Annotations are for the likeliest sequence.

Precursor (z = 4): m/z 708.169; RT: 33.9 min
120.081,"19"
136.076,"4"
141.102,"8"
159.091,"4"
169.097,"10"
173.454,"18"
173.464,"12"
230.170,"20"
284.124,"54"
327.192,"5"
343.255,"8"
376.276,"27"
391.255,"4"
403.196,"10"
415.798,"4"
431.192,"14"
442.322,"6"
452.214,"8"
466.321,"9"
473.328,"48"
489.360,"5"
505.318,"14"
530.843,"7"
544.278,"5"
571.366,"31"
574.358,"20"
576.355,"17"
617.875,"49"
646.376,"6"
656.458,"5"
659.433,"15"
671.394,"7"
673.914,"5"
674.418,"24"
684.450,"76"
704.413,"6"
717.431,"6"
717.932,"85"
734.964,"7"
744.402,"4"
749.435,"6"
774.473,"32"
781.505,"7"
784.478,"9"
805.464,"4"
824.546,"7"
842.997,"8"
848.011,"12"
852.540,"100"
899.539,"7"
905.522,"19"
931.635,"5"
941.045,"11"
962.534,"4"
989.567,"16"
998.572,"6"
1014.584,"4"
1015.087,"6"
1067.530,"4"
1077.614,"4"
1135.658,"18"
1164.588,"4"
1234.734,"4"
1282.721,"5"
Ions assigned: y1 = 376.276 | y2 = 473.328 | y3^2 = 415.798 | y4 = 931.635 | y4^2 = 466.321 | y5^2 = 530.843 | y6^2 = 574.358 | y7 = 1234.734 | y7^2 = 617.875 | y8^2 = 674.418 | y9^2 = 717.932 | y10^2 = 774.473 | y11^2 = 848.011 | y12^2 = 905.522 | y13^2 = 941.045 | y14^2 = 989.567 | b1 = 343.255 | b2 = 442.322 | b3 = 571.366 | b4 = 684.450 | b5 = 781.505 | b6 = 852.540 | b9 = 1135.658 | b10 = 1282.721 | a4 = 656.458 | a6 = 824.546 | PA-CO internal = 141.102 | PA internal = 169.097 | PAD internal = 284.124 | PADF internal = 431.192 | PAPAD internal = 452.214 | PADFL internal = 544.278 | imm(F) = 120.081 | whole tag = 230.170
Putative IDs:
1. [TMT6plex]-IVELPAPADFLSLSSETK[TMT6plex]PK[TMT6plex] (prob. 0.99)
Modified residues: a TMT 6/10/11-plex tag on the N-terminus, a TMT 6/10/11-plex tag on K18 and a TMT 6/10/11-plex tag on K20; Theoretical neutral mass: 2828.6508 Da; From protein: Enhancer of mRNA-decapping protein 4 (EDC4, Q6P2E9); Protein's organism: Homo sapiens; Neutral mass: 2828.647 Da

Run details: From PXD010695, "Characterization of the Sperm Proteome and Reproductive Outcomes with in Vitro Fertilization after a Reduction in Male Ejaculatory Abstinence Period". The sample analysed here came from Homo sapiens. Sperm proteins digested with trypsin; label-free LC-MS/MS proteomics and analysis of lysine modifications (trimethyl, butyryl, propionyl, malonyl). Conditions of this sample: material: sperm from semen; clinical group: normal. The sample was digested using trypsin. Fragmentation by HCD; spectra measured on Orbitrap Fusion.